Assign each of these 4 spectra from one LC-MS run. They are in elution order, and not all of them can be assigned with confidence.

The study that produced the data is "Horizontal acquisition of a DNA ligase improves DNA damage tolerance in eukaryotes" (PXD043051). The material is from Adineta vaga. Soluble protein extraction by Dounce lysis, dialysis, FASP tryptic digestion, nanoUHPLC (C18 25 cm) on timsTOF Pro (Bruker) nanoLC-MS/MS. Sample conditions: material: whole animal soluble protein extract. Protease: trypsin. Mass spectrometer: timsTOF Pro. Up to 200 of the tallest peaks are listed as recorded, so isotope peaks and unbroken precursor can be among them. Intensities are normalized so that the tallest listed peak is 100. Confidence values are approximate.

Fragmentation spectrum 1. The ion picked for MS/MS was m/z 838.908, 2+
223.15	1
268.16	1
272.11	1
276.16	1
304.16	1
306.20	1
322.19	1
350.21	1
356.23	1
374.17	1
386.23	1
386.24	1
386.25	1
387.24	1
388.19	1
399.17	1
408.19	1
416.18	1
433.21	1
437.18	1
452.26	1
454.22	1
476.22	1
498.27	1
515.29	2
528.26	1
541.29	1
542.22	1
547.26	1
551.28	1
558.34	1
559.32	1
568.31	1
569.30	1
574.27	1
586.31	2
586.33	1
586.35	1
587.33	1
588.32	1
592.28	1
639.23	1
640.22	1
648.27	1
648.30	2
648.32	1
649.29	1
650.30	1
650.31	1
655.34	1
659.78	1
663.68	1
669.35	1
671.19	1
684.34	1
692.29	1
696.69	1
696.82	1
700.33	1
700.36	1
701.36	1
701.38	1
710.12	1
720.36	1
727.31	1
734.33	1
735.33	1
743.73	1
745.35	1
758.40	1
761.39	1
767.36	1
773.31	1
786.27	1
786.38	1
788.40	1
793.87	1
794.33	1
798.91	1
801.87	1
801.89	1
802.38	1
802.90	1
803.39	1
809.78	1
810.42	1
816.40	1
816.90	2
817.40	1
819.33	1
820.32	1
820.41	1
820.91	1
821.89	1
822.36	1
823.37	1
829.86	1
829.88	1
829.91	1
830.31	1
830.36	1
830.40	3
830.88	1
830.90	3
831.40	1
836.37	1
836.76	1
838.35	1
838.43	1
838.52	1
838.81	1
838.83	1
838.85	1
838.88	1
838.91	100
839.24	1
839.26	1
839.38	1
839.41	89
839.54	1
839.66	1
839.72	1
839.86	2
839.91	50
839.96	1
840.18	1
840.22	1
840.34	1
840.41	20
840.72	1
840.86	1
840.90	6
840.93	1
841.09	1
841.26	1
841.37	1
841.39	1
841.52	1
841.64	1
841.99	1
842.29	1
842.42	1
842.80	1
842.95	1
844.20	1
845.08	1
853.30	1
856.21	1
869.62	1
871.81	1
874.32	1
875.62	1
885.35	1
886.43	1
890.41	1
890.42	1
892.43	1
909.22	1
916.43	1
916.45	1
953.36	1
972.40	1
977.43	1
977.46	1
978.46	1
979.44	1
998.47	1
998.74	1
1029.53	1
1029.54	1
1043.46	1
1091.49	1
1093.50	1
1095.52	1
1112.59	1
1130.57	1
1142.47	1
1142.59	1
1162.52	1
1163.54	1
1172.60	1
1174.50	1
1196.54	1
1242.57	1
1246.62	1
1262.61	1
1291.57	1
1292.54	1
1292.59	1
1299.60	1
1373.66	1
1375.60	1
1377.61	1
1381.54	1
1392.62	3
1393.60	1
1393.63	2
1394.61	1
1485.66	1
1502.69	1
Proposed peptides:
- K[Carbamidomethyl]VTEANSELTNEER [leaning, 65%]
- [Carbamidomethyl]-KVTEANSELTNEER [doubtful, 10%]
- something else [doubtful, 25%]
Neutral mass: 1675.801 Da
Annotated peaks (top candidate):
b2-17: 268.16
y2: 304.16
b3: 386.24
y3-17: 416.18
y3: 433.21
b4: 515.29
y4: 547.26
b5-18: 568.31
b5-17: 569.30
b5: 586.31
y5: 648.30
y12^2+: 696.82
b6: 700.36
y6: 761.39
precursor-18^2+: 829.91
precursor-17^2+: 830.40
precursor-17^2+ M+1: 830.90
precursor-17^2+ M+2: 831.40
precursor^2+: 838.91
y7: 890.42
b8: 916.43
y8: 977.46
y8 M+1: 978.46
b9: 1029.53
y9: 1091.49
b10: 1130.57
y10: 1162.52
y11: 1291.57
b12: 1373.66
y12-17: 1375.60
y12: 1392.62
y12 M+1: 1393.63
b13-17: 1485.66
b13: 1502.69

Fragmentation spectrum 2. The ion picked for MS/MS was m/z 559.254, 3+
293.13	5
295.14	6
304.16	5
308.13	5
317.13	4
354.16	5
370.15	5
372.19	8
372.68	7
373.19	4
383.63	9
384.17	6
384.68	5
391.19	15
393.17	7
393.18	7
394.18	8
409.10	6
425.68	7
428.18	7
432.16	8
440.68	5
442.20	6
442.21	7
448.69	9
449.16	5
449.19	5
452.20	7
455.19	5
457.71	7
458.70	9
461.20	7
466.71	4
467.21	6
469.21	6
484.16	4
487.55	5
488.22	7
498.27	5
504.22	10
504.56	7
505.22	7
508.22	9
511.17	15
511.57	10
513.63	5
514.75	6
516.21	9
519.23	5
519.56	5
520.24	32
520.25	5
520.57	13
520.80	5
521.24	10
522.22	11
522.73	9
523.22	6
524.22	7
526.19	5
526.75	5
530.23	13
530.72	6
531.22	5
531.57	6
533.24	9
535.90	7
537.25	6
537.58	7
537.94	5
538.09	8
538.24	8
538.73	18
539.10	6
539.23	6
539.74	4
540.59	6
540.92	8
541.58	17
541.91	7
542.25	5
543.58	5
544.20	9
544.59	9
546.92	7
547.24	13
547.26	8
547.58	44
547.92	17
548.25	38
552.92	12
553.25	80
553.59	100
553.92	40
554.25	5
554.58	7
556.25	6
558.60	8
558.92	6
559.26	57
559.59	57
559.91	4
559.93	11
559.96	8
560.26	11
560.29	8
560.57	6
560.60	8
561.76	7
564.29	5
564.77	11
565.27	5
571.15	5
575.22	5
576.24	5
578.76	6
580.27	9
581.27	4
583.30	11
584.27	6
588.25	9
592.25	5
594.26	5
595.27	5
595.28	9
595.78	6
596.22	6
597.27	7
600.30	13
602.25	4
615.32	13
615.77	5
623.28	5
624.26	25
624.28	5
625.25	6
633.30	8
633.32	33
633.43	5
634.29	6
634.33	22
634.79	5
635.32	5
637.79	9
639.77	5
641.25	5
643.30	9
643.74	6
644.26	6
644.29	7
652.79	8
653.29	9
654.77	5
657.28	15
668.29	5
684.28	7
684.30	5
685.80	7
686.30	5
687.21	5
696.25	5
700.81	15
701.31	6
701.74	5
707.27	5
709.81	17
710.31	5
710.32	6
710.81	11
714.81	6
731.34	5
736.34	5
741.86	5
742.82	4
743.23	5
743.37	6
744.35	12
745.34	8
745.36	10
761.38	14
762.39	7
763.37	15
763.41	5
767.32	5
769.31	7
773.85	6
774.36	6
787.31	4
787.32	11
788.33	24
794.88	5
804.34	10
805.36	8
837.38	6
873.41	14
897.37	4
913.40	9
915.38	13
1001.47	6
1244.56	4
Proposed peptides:
- EKNDIYQQLESER, carrying an aluminium ion in place of three protons (+23.958 Da) at an undetermined site [tentative, 45%]
- EKNDLYQQLESER plus an aluminium ion in place of three protons (+23.958 Da), site not determined [tentative, 45%]
Neutral mass: 1674.740 Da
Annotated peaks (top candidate):
y2: 304.16
b3: 372.19
y6-17^2+: 372.68
y3-18: 373.19
y3: 391.19
b4: 511.17
y4: 520.24
b8^2+: 522.22
y8^2+: 526.75
internal-D[Cation:Al]IYQ: 544.20
precursor-18^3+: 553.25
precursor-17^3+: 553.59
precursor-17^3+ M+1: 553.92
precursor^3+: 559.26
precursor^3+ M+1: 559.59
precursor^3+ M+2: 559.93
precursor^3+ M+3: 560.26
b9^2+: 578.76
y9^2+: 583.30
y5-18: 615.32
b5: 624.26
y5: 633.32
y5 M+1: 634.33
y10-17^2+: 644.29
y10^2+: 652.79
y11-18^2+: 700.81
y11-18^2+ M+1: 701.31
y11^2+: 709.81
y11^2+ M+1: 710.32
b12-17^2+: 742.82
y6-18: 743.37
y6-17: 744.35
y6: 761.38
b6-18: 769.31
y12^2+: 773.85
y12^2+ M+1: 774.36
b6: 787.32
b7-18: 897.37
b7: 915.38

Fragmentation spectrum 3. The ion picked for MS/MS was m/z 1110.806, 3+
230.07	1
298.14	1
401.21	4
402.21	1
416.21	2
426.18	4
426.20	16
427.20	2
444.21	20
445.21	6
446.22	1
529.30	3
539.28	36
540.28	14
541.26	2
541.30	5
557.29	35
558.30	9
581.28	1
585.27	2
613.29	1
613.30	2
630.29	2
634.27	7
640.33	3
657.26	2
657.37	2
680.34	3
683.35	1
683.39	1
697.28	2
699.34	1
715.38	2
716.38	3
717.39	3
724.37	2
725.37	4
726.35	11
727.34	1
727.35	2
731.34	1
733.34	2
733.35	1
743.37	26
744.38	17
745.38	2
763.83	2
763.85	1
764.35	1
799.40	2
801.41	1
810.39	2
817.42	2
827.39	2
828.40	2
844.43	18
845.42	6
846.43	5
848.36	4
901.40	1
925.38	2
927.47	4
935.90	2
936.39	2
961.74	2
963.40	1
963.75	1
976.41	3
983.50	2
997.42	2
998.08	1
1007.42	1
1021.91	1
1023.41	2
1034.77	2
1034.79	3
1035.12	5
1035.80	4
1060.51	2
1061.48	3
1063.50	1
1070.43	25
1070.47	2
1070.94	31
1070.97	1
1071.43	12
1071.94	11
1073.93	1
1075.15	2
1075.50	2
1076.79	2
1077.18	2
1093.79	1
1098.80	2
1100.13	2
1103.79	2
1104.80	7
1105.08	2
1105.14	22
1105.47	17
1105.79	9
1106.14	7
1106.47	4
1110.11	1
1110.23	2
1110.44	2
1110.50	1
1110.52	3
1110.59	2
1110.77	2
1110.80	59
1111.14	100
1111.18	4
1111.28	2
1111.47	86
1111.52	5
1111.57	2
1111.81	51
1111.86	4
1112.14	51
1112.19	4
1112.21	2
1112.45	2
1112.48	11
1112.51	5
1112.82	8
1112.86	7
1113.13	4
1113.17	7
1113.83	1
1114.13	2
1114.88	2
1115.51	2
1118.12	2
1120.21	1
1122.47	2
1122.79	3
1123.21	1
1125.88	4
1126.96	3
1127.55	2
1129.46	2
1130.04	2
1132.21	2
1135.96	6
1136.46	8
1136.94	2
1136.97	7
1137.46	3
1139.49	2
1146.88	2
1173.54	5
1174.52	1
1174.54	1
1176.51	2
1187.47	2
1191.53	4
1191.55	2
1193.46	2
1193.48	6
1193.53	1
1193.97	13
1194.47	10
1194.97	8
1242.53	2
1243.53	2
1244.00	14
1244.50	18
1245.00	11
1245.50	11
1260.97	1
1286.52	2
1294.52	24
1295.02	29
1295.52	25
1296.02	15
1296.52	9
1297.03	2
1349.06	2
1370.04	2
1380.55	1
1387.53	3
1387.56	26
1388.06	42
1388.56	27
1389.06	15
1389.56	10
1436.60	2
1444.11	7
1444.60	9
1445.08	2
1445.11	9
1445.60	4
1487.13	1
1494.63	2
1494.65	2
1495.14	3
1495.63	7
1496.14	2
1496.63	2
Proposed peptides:
- DNLTLWTTDMPGDNDN[Deamidated]AHNEVQDVDDEQK [doubtful, 35%]
- DNLTLWTTDMPGDN[Deamidated]DNAHNEVQDVDDEQK [doubtful, 30%]
- DNLTLWTTDMPGDNDNAHN[Deamidated]EVQDVDDEQK [doubtful, 25%]
Neutral mass: 3329.396 Da
Annotated peaks (top candidate):
b4-18: 426.20
b4: 444.21
b4 M+1: 445.21
b4 M+2: 446.22
a5: 529.30
b5-18: 539.28
b5-18 M+1: 540.28
b5: 557.29
b5 M+1: 558.30
y5: 634.27
a6: 715.38
b6-18: 725.37
b6-17: 726.35
b6-17 M+1: 727.35
y6: 733.34
b6: 743.37
b6 M+1: 744.38
b6 M+2: 745.38
y13^2+: 763.83
b7-17: 827.39
b7-17 M+1: 828.40
b7: 844.43
y7: 848.36
b8-18: 927.47
y16^2+: 935.90
y16^2+ M+1: 936.39
y8: 976.41
y18^2+: 1021.91
b9: 1060.51
y19^2+: 1070.43
y19^2+ M+1: 1070.94
y9: 1075.50
precursor-18^3+: 1104.80
precursor-17^3+: 1105.14
precursor-17^3+ M+1: 1105.47
precursor-17^3+ M+2: 1105.79
precursor^3+: 1110.80
precursor^3+ M+1: 1111.14
precursor^3+ M+2: 1111.47
precursor^3+ M+3: 1111.81
y20-18^2+: 1126.96
y20^2+: 1135.96
y20^2+ M+1: 1136.46
b10-18: 1173.54
b10-17: 1174.52
b10-18 M+1: 1174.54
b10: 1191.53
y21^2+: 1193.48
y22^2+: 1244.00
y22^2+ M+1: 1244.50
y22^2+ M+2: 1245.00
y22^2+ M+3: 1245.50
y23^2+: 1294.52
y23^2+ M+1: 1295.02
y23^2+ M+2: 1295.52
y23^2+ M+3: 1296.02
b24^2+: 1349.06
y24^2+: 1387.56
y24^2+ M+1: 1388.06
y24^2+ M+2: 1388.56
y24^2+ M+3: 1389.06
y25^2+: 1444.11
y25^2+ M+1: 1444.60
y25^2+ M+2: 1445.11
y25^2+ M+3: 1445.60
y26^2+: 1494.63
y26^2+ M+1: 1495.14

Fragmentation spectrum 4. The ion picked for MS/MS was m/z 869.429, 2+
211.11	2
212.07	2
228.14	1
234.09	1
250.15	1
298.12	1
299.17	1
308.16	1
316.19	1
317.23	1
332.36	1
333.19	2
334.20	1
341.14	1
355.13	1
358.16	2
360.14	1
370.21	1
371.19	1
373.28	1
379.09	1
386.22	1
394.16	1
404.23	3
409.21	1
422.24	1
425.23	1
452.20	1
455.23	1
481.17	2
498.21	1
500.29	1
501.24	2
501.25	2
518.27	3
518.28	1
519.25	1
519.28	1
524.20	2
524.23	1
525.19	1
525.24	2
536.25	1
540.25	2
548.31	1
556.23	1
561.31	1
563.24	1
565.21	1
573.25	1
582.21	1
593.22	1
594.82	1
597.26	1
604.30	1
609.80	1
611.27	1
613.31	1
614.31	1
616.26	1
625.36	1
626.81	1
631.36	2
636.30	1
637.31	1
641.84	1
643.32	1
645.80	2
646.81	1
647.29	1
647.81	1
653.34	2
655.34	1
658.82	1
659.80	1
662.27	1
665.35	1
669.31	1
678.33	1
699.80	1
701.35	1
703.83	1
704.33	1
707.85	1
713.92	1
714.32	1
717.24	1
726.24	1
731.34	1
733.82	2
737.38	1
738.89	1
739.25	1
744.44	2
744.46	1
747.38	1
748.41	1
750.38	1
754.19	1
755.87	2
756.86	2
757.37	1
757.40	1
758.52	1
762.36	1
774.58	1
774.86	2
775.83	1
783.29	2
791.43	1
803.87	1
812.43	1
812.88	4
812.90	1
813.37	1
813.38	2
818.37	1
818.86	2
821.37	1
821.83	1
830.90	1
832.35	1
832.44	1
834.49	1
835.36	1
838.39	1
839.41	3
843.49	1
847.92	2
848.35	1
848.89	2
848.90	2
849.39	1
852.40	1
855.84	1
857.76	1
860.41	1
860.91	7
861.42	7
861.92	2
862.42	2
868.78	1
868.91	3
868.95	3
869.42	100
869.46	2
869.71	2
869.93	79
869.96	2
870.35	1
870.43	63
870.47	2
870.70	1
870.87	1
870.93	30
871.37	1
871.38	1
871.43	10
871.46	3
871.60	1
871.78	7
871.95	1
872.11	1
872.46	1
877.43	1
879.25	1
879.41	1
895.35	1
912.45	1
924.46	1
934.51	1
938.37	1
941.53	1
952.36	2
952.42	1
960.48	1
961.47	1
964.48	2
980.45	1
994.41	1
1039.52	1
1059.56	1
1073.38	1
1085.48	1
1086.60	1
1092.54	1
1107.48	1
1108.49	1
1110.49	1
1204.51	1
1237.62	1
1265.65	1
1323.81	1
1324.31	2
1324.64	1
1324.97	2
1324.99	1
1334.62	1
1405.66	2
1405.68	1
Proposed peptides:
- LNGTDEENVILNAWK and a sodium ion in place of a proton (+21.982 Da), position not fixed by the fragments [fairly confident, 90%]
Neutral mass: 1736.843 Da
Annotated peaks:
b2-17: 211.11
y2: 333.19
y2 M+1: 334.20
y3-18: 386.22
y3: 404.23
b5: 501.24
y4-17: 501.25
y4: 518.27
y5: 631.36
y6: 744.44
y13^2+: 755.87
y14-18^2+: 803.87
y14^2+: 812.88
y14^2+ M+1: 813.38
precursor-18^2+: 860.41
precursor-17^2+: 860.91
precursor^2+: 869.42
precursor^2+ M+1: 869.93
precursor^2+ M+2: 870.43
b8: 895.35
b9: 994.41
y9: 1086.60
b10: 1107.48
y10: 1237.62
b12: 1334.62
b13: 1405.66